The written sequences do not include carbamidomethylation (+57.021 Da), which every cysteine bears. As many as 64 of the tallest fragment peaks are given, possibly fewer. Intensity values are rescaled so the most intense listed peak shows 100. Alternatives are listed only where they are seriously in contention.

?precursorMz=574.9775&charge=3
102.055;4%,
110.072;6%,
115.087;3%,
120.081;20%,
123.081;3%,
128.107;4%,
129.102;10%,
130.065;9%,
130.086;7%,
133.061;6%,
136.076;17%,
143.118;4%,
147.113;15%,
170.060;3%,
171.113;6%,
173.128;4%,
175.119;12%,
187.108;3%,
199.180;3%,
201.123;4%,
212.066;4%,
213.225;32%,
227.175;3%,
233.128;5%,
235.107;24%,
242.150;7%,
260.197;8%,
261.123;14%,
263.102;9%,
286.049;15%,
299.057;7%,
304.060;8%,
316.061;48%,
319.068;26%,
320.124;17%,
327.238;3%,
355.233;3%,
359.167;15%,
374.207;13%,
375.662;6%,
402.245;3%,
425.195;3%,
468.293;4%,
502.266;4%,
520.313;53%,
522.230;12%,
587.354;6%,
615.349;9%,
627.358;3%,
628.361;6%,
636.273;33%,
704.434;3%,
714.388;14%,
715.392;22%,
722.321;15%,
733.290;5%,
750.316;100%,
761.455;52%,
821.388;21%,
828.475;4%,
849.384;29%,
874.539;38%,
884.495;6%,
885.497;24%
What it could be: {"RSDYNNVIGALPYLK": "99%"}
Modifications: none; Calculated monoisotopic mass: 1721.9101 Da; Mass error: +0.3 ppm; Backbone bonds with an ion: 10 of 14; Precursor neutral mass: 1721.911 Da; Termini: one end was not made by the enzyme
Fragment assignments: 129.102 [y1-H2O+], 130.086 [y1-NH3+], 136.076 [Imm-Y], 143.118 [int IG-CO], 147.113 [y1+], 171.113 [int IG], 233.128 [int PY-CO], 242.150 [int IGA], 260.197 [y2+], 261.123 [int PY], 355.233 [int IGAL], 359.167 [b3+], 374.207 [int LPY], 375.662 [b6++], 425.195 [b7++], 520.313 [y4+], 522.230 [b4+], 636.273 [b5+], 704.434 [y6+], 722.321 [a6+], 733.290 [b6-NH3+], 750.316 [b6+], 761.455 [y7+], 821.388 [a7+], 849.384 [b7+], 874.539 [y8+]

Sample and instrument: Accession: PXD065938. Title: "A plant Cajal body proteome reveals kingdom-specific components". Sample source (organism): Nicotiana benthamiana. Sample conditions: material: leaf; extract: streptavidin-enriched biotinylated proteins; treatment: biotin labelling; method: Q Exactive HF, top7; pooled peak list. Enzyme: trypsin. Multiply charged fragments may be listed at their singly charged m/z, since the data were charge-deconvoluted.